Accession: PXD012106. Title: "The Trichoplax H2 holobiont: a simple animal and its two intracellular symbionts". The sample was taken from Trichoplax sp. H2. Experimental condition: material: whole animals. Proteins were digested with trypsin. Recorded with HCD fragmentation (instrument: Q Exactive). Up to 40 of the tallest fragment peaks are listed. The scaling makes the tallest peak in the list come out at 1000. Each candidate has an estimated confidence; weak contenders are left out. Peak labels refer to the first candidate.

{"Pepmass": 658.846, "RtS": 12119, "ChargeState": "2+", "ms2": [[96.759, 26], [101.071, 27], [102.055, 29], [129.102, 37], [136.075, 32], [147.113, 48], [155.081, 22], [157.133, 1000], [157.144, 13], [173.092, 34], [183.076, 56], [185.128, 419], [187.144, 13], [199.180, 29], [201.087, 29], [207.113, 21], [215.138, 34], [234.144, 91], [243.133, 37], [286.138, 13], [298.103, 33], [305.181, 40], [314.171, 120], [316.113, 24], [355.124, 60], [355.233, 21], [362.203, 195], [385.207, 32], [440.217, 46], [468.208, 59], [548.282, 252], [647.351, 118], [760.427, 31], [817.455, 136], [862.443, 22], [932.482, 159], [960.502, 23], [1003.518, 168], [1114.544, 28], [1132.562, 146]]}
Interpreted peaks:
157.133 a2
185.128 b2
548.282 y5
362.203 y4
1003.518 y10
932.482 y9
1132.562 y11
817.455 y8
314.171 b3
647.351 y6
234.144 y2
183.076 int EA-18
147.113 y1
305.181 y3
129.102 y1-18
243.133 int IE
215.138 int IE-28
173.092 int EA-28
298.103 int EAD-18
385.207 b4
760.427 y7
201.087 int EA
102.055 E immonium
1114.544 y11-18
316.113 int EAD
286.138 int DGL
First choice: AIEADGLVWGASK
Conf.: confident
Alternative assignments: none in contention
Modifications: none
Elemental formula: C59H93N15O19
Monoisotopic mass: 1315.6772 Da
Order not shown by the fragments: A1-I2